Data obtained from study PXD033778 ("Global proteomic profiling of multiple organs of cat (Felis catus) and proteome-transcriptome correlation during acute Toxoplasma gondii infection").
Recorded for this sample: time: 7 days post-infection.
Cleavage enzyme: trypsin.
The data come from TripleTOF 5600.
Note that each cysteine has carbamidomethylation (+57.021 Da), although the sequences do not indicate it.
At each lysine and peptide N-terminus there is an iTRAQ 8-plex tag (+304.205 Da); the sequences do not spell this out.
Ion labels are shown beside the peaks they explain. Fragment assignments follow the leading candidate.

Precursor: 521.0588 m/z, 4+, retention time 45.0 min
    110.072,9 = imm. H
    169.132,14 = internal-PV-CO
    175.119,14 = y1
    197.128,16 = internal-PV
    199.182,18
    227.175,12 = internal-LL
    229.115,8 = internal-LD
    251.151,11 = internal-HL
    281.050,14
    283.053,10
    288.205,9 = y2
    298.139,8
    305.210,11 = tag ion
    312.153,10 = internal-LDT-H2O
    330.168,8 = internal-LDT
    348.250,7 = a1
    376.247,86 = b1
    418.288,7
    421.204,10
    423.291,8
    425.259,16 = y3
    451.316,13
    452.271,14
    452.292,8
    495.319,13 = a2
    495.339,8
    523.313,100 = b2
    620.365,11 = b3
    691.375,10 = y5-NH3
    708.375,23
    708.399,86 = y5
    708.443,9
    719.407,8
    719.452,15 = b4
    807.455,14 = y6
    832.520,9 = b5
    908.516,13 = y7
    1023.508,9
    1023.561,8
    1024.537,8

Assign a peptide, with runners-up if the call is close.
AFPVLLLDTVPWHLR
Certainty: confident

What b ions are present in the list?
b1, b2, b3, b4 and b5.

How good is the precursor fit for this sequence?
That is an error of -3.8 ppm, since the calculated m/z is 521.0608.

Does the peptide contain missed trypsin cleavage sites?
None were missed.

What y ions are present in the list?
y1, y2, y3, y5, y6 and y7.